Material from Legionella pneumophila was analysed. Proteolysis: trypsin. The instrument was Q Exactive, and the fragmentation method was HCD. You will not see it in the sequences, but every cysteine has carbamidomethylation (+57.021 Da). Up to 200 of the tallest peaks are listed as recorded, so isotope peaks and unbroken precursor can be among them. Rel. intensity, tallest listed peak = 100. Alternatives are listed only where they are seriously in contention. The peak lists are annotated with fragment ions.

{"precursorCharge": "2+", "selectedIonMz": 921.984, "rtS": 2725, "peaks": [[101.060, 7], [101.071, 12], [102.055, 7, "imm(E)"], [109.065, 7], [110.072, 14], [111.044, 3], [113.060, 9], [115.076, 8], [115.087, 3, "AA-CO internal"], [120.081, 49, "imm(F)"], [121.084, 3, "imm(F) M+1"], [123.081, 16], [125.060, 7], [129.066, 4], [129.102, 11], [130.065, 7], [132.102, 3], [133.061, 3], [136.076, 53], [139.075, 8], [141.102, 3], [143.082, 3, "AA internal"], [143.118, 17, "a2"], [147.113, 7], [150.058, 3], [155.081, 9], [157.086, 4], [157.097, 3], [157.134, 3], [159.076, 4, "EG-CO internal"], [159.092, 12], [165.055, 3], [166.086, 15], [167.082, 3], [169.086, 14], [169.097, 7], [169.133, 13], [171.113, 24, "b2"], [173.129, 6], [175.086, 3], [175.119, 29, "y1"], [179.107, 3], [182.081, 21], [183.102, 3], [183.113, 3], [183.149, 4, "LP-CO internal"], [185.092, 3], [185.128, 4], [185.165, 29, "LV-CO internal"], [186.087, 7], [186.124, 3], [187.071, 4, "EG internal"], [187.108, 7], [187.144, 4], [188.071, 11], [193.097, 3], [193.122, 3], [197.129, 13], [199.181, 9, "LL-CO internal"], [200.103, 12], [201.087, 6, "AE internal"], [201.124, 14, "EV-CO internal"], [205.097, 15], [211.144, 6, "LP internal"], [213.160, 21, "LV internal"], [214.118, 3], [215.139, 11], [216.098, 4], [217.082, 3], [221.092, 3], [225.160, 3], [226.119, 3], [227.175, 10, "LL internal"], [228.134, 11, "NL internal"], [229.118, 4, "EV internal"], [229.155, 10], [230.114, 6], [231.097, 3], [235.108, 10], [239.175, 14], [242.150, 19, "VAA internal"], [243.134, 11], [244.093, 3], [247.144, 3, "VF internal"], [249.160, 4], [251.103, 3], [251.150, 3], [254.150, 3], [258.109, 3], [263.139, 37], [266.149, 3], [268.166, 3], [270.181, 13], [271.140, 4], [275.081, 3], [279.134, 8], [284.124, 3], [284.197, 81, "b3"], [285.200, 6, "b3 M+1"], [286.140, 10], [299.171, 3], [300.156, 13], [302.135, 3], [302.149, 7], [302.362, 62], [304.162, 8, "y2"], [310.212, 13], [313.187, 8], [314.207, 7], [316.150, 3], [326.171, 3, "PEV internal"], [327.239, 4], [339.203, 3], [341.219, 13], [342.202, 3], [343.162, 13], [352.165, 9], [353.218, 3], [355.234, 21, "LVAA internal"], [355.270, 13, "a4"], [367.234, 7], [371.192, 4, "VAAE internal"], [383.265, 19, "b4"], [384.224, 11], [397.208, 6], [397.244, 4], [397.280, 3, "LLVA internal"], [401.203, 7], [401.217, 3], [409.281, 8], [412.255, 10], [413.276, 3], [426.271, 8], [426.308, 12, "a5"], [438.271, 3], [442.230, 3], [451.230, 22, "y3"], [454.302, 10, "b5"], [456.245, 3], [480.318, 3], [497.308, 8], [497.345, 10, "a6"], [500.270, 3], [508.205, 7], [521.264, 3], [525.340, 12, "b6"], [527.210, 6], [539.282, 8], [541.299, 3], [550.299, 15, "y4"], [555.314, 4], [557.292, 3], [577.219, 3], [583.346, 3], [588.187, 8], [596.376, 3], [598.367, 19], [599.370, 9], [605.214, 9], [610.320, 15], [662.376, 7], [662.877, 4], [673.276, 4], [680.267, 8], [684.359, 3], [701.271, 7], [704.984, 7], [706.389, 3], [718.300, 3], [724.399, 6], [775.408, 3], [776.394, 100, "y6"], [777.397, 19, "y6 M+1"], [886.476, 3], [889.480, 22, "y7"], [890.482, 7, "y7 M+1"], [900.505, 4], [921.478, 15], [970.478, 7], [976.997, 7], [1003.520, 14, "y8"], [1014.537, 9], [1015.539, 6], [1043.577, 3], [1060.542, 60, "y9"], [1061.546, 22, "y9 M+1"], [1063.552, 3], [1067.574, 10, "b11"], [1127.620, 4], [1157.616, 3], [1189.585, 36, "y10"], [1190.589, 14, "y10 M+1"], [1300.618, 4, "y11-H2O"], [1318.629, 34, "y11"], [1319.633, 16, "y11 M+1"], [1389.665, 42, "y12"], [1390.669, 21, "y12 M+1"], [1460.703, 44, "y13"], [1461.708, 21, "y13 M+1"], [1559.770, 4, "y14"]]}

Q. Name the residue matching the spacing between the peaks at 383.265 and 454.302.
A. The residue matching the gap of 71.037 is alanine (A), residue mass 71.037.

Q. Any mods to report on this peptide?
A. Yes. On the peptide: deamidation on Q16.

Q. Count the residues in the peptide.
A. Residues: 17.

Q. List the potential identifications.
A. GLLVAAEEGNLPEVFQ[Deamidated]R
Confidence in the match: 0.99

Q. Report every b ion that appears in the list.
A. b2, b3, b4, b5, b6 and b11.